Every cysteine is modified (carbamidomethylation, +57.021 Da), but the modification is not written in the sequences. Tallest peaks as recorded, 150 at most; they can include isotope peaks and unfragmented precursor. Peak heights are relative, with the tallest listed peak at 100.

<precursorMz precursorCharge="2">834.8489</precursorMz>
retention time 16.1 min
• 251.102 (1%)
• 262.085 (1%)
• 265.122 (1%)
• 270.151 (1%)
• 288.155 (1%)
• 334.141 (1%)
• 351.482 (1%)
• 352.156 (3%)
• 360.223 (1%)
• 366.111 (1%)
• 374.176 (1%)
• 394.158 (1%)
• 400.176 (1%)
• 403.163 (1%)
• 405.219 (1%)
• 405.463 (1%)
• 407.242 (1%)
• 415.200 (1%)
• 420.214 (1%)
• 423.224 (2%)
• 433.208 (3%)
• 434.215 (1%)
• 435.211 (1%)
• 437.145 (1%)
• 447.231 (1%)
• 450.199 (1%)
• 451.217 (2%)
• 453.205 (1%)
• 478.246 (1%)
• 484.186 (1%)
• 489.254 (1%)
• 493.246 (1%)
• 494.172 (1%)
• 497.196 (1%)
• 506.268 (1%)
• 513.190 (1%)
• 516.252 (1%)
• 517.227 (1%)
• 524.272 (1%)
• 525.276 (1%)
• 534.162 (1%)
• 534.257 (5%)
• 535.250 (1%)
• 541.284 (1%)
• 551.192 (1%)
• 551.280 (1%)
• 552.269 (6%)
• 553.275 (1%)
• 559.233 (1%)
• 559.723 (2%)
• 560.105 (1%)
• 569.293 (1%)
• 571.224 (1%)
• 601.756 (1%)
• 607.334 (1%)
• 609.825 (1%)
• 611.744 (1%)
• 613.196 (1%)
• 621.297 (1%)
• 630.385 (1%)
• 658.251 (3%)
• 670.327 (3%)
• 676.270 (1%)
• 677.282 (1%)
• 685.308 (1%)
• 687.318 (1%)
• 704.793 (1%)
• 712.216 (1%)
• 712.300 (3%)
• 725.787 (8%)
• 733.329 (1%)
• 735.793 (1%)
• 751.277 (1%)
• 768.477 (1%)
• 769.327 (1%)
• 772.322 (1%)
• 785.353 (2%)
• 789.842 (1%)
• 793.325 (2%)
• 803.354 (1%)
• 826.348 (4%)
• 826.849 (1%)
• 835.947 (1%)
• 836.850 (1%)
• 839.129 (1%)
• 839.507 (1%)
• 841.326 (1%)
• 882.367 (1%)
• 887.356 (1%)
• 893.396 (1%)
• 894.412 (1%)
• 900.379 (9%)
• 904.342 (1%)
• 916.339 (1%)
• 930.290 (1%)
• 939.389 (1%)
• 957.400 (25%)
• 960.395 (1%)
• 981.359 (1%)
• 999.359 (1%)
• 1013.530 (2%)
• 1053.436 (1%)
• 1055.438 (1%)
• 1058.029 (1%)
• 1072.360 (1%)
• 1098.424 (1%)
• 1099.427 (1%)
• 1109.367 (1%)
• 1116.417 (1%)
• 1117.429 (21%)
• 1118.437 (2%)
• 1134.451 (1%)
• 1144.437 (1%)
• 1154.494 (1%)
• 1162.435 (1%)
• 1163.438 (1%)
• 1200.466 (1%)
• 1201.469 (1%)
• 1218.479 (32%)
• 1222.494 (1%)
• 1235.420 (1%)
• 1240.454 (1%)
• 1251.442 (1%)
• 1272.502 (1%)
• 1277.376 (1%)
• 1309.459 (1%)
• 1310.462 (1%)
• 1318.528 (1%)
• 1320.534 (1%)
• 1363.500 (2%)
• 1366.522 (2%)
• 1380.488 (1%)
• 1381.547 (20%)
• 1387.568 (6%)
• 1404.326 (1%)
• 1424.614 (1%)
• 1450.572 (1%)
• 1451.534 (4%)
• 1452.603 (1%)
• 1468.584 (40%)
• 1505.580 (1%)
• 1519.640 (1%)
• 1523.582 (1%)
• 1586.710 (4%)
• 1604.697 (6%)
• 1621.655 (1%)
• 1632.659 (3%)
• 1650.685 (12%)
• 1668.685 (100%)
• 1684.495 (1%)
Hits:
1) SISYTCGN[Deamidated]DYM[Oxidation]AAAK (99%)
Modified residues: deamidation on N8 and oxidation on M11 | Calculated monoisotopic mass: 1667.6807 Da | Backbone bonds with an ion: 12 of 14 | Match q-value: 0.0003 | Stretches of unproven order: S1-I2, A14-K15
Peaks accounted for:
- internal SY, 251.102
- internal TC, 262.085
- b3+, 288.155
- y4+, 360.223
- a4+, 423.224
- b4-H2O+, 433.208
- b4-H2O+ iso1, 434.215
- b4+, 451.217
- a5+, 524.272
- a5+ iso1, 525.276
- b5-H2O+, 534.257
- b5+, 552.269
- b5+ iso1, 553.275
- y6+, 670.327
- b6+, 712.300
- y13-H2O++, 725.787
- b7+, 769.327
- y7+, 785.353
- parent-NH3++, 826.348
- parent-NH3++ iso1, 826.849
- y8-H2O+, 882.367
- y9-CH4SO+, 893.396
- y8+, 900.379
- y9-H2O+, 939.389
- y9+, 957.400
- b9-H2O+, 981.359
- b9+, 999.359
- y10-CH4SO+, 1053.436
- y10+, 1117.429
- y10+ iso1, 1118.437
- b10-H2O+, 1144.437
- b10+, 1162.435
- b10+ iso1, 1163.438
- y11-H2O+, 1200.466
- y11-NH3+, 1201.469
- y11+, 1218.479
- b11+, 1309.459
- b11+ iso1, 1310.462
- b12-NH3+, 1363.500
- b12+, 1380.488
- y12+, 1381.547
- y13-H2O+, 1450.572
- b13+, 1451.534
- y13+, 1468.584
- b14-NH3+, 1505.580
- parent+, 1668.685

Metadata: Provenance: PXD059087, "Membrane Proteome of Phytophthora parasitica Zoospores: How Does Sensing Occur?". Species of origin: Phytophthora nicotianae. Flagella and cell bodies separated, membrane proteins enriched (Mem-PER kit), SDS-PAGE gel bands trypsin-digested, C18 desalted; nanoElute C18 Aurora column, timsTOF Pro, positive DDA-PASEF, PEAKS label-free quantification. Sample conditions: material: zoospore cell body membrane fraction; time: zoospore stage; medium: V8 liquid medium, then 2% water agar for 7 days, zoospores released in water; extract: membrane-enriched (Mem-PER), SDS-PAGE gel band in-gel tryptic digest. The proteins underwent trypsin digestion. Acquisition instrument: timsTOF Pro.